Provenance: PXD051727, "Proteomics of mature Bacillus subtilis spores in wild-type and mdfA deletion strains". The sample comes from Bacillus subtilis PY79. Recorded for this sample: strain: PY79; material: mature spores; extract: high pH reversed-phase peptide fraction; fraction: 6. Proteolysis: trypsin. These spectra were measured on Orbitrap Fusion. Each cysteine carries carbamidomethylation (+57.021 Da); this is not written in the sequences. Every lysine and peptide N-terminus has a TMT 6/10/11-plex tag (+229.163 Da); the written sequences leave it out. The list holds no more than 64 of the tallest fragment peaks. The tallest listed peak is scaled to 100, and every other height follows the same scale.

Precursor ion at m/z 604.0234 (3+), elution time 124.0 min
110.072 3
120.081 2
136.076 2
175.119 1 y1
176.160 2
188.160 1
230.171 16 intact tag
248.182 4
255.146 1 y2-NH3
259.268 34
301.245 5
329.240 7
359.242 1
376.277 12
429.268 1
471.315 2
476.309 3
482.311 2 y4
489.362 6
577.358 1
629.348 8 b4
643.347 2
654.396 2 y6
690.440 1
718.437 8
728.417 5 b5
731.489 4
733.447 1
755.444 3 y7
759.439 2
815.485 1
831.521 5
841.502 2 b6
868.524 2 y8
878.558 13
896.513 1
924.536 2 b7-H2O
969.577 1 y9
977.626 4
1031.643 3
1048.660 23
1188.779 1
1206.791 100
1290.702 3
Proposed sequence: ANVDVLTLTATPIPR
Probability correct: 90%
Alternatives: none in contention
Chemical formula: C78[13C]4H141N20[15N]O24; Monoisotopic mass: 1809.0563 Da; Mass error: -4.4 ppm; Matched intensity: 15%; Backbone bonds with an ion: 8 of 14; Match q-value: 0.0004; Observed mass: 1809.048 Da; Order taken from the database: A1-D4, A10-T11, P12-P14